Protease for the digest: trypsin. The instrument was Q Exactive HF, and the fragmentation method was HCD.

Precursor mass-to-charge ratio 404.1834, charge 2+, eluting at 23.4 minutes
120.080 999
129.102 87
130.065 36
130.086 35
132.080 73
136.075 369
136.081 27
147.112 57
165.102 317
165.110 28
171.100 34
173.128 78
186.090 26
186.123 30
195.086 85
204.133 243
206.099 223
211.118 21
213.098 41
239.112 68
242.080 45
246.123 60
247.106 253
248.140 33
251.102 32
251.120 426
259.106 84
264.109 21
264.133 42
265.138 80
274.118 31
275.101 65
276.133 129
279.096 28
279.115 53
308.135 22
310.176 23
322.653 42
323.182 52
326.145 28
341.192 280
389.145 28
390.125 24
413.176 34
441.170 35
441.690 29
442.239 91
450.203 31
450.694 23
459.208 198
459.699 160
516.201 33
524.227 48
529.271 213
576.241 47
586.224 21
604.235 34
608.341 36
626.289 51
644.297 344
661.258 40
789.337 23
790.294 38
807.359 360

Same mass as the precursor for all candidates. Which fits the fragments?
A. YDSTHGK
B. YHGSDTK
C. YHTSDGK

Pick A, YDSTHGK. The counts of b and y ions that match are 11 for A, 4 for B and 6 for C.

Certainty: secure, 99%
Explained peaks:
136.075	Y immonium
807.359	parent
644.297	y6
341.192	y3
204.133	y2
529.271	y5
442.239	y4
129.102	y1-H2O
265.138	y5++
147.112	y1
323.182	y3-H2O
626.289	y6-H2O
576.241	a5
322.653	y6++
661.258	b6
130.086	y1-NH3
441.170	int DSTH
604.235	b5
251.102	a2
186.123	y2-H2O
326.145	int STH
279.096	b2
308.135	int STH-H2O
586.224	b5-H2O